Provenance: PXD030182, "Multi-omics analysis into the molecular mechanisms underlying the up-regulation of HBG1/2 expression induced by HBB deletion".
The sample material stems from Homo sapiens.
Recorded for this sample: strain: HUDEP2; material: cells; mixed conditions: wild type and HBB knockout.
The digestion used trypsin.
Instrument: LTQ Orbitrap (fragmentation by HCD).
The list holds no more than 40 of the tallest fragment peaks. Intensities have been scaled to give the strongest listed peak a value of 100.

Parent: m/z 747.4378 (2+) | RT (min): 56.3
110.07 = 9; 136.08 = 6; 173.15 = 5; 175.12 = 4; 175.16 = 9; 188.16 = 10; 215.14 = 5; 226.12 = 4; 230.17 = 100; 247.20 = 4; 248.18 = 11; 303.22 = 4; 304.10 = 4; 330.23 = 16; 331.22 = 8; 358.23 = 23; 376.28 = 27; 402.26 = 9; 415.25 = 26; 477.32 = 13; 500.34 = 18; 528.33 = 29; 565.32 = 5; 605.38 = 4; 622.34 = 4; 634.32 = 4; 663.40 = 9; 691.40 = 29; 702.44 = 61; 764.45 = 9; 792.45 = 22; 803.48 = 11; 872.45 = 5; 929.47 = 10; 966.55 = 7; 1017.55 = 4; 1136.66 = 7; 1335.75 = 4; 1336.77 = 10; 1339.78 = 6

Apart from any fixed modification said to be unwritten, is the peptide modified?
Yes; a TMT 6/10/11-plex tag on the N-terminus and a TMT 6/10/11-plex tag on K9.

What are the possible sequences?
{"[+229.1629]-QGLYTPQTK[+229.1629]": "99%"}

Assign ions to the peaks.
136.08: immonium Y
226.12: internal PQ
230.17: whole tag
330.23: a1
358.23: b1
376.28: y1
415.25: b2
477.32: y2
500.34: a3
528.33: b3
605.38: y3
663.40: a4
691.40: b4
702.44: y4
764.45: a5
792.45: b5
803.48: y5
966.55: y6
1017.55: b7
1136.66: y8

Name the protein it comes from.
Kinetochore protein NDC80 homolog (NDC80, O14777), residues 27 to 35.